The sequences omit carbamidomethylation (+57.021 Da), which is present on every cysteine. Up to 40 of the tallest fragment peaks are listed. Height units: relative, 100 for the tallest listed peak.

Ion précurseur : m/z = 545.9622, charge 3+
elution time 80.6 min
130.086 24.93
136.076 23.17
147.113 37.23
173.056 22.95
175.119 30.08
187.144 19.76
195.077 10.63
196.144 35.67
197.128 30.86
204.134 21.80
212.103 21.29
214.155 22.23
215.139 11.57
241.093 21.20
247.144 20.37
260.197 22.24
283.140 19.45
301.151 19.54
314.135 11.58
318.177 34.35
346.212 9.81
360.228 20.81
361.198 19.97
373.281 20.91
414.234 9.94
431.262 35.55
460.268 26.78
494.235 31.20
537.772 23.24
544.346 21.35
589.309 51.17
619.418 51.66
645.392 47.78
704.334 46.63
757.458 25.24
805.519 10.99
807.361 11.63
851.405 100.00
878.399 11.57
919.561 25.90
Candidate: NPNPAPTDALTLLNGK, probability 0.99
Formula: C71H118N20O24 | Calculated monoisotopic mass: 1634.8628 Da | Matched intensity: 35% | Bond coverage: 10 of 15 | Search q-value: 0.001 | Species: Cajanus cajan | Precursor neutral mass: 1634.865 Da
Marked peaks: y1-NH3 (130.086) | y1 (147.113) | b2-NH3 (195.077) | y2 (204.134) | b2 (212.103) | internal NPA (283.140) | y3-NH3 (301.151) | internal PTD (314.135) | y3 (318.177) | y4-NH3 (414.234) | y4 (431.262) | b5 (494.235) | y5 (544.346) | y6 (645.392) | b8 (807.361) | b9 (878.399)
Probable co-eluting peptide: GDGGSVFVLIK/2 at m/z 546.31, with b2 (173.056) | y2 (260.197) | y3 (373.281) | y5 (619.418) | y7 (805.519) | y9 (919.561)

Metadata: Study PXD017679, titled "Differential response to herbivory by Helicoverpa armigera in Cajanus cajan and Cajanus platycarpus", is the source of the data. The analysed material came from Cajanus cajan. Recorded for this sample: material: leaf. Digest: trypsin. The spectra were recorded on Q Exactive HF.